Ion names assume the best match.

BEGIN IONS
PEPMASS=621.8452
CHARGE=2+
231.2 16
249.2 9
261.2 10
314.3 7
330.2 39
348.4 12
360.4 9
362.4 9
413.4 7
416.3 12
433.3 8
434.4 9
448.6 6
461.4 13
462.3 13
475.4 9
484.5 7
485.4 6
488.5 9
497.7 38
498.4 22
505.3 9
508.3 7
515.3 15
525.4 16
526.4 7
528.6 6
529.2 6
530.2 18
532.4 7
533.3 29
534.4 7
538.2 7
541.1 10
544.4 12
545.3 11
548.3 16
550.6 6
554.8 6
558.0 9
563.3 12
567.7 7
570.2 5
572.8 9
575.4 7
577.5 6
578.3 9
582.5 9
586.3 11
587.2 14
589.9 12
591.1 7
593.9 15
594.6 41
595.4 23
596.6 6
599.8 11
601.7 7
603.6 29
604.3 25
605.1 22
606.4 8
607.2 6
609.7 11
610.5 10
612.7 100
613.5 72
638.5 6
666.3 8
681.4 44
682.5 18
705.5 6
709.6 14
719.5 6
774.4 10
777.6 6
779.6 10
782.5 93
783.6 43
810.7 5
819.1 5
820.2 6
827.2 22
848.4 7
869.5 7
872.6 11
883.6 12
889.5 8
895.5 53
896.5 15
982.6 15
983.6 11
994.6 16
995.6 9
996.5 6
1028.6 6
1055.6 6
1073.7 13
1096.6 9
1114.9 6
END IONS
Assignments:
ion	m/z
parent-H2O++	612.7
y(7)+	782.5
y(8)+	895.5
y(6)+	681.4
y(7)+ isotope	783.6
y(5)+	594.6
b(3)-H2O+	330.2
y(9)++	497.7
y(6)+ isotope	682.5
y(9)+	994.6
y(10)++	548.3
b(2)-H2O+	231.2
y(8)+ isotope	896.5
b(9)+	982.6
b(4)+	461.4
b(5)-H2O+	544.4
b(8)+	883.6
b(3)+	348.4
b(9)+ isotope	983.6
y(2)+	261.2
y(3)+	360.4
b(2)+	249.2
b(10)+	1096.6
y(9)+ isotope	995.6
a(4)+	433.3
Proposed peptide: FTVLTSPHVNK [99%]
Backbone bonds with an ion: 9 of 10; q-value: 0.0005; Neutral mass: 1241.676 Da; Order taken from the database: P7-H8

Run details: Digested with trypsin. Fragment m/z values are accurate only to about 0.5.